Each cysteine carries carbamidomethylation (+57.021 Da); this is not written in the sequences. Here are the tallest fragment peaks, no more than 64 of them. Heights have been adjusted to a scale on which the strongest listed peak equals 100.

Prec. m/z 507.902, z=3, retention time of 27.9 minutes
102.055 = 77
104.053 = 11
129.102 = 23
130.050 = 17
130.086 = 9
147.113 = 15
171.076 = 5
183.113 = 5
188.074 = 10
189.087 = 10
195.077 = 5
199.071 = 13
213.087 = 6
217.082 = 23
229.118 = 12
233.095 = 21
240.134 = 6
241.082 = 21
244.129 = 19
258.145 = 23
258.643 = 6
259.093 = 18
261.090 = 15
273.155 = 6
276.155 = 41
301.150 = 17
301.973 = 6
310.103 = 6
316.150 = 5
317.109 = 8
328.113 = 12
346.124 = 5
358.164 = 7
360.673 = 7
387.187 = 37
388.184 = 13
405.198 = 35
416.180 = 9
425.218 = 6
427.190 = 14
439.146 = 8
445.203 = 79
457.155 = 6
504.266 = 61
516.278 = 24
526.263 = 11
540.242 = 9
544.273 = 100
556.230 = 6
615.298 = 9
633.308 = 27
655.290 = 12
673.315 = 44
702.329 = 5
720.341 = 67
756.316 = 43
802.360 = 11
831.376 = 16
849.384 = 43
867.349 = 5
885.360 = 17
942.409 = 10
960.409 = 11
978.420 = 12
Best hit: KDSGGVEESEVEEK, probability 0.99
Modifications: none
Elemental formula: C61H100N16O29
Calculated monoisotopic mass: 1520.6842 Da
Share of listed intensity explained: 79%
Bond coverage: 11 of 13
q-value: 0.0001
Precursor neutral mass: 1520.684 Da
Order not fixed by the main ion series: K1-D2, S3-G4
Peak labels:
immonium E: 102.055
y1-H2O: 129.102
y1-NH3: 130.086
y1: 147.113
int. ES-CO: 189.087
int. ES-H2O: 199.071
int. ES: 217.082
int. VE: 229.118
int. EE-H2O: 241.082
b2: 244.129
y2-H2O: 258.145
int. EE: 259.093
y2: 276.155
int. SGGV: 301.150
int. SEV: 316.150
int. DSGG: 317.109
int. EES-H2O: 328.113
int. EES: 346.124
int. VEE: 358.164
y6^2: 360.673
y3-H2O: 387.187
b4: 388.184
y3: 405.198
b5-H2O: 427.190
b5: 445.203
y4: 504.266
a6: 516.278
b6-H2O: 526.263
b6: 544.273
y5-H2O: 615.298
y5: 633.308
b7: 673.315
y6-H2O: 702.329
y6: 720.341
b8: 802.360
y7-H2O: 831.376
y7: 849.384
y8-H2O: 960.409
y8: 978.420

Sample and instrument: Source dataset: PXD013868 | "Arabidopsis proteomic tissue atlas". Species: Arabidopsis thaliana. The enzyme used for digestion was trypsin. The instrument in this experiment was Q Exactive HF; ions were fragmented by HCD.